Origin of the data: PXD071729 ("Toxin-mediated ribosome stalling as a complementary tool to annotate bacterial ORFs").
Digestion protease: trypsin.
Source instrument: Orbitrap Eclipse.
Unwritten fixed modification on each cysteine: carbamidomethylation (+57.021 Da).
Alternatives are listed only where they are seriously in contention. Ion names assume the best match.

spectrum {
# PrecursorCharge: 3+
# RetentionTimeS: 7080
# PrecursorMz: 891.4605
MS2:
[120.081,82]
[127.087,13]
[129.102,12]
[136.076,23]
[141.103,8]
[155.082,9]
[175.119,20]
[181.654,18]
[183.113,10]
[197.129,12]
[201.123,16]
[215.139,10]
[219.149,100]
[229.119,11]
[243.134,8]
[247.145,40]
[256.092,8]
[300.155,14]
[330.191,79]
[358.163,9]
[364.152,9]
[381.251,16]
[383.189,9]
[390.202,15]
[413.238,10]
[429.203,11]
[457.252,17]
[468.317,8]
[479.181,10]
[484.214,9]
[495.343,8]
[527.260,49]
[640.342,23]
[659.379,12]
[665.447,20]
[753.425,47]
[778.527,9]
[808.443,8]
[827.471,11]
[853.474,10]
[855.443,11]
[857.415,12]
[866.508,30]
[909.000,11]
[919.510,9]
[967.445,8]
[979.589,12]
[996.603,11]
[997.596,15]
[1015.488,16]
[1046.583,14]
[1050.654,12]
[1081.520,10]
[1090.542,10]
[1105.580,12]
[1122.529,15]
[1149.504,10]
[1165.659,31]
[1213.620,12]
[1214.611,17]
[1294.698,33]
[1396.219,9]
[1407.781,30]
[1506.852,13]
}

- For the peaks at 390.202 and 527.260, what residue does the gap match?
  The gap amounts to 137.058; the matching residue is histidine (H) at residue mass 137.059.

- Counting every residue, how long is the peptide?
  Residue count: 23.

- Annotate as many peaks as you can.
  {"y3 +QDK": 390.202, "y4 +H": 527.260, "y5 +L": 640.342, "y6 +L": 753.425, "y7 +I": 866.508, "y8 +L": 979.589, "y10 +DA": 1165.659, "y11 +E": 1294.698, "y12 +L": 1407.781, "y13 +V": 1506.852, "y15²⁺ +QA": 853.474, "y19²⁺": 1105.580, "y21²⁺ +TD": 1213.620, "b2 +FV": 247.145, "y1-H2O": 129.102, "y16-NH3²⁺": 909.000, "a2": 219.149, "int. VT-H2O": 183.113, "int. VT": 201.123, "int. LE-CO": 215.139, "int. LE": 243.134, "int. DAL": 300.155, "int. LED": 358.163, "int. TDF": 364.152, "int. AVLE": 413.238, "imm(F)": 120.081}

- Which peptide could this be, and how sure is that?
  - FVTDFDNQQAVLEDALILLHQDK	0.99

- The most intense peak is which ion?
  Peak at m/z 219.149, assigned a2: the first 2 residues (FV), charge 1+, minus CO.

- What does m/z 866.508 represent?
  Peak m/z 866.508 -> y7: the last 7 residues (ILLHQDK), charge 1+.

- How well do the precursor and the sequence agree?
  That is an error of +3.9 ppm, since the calculated m/z is 891.4571.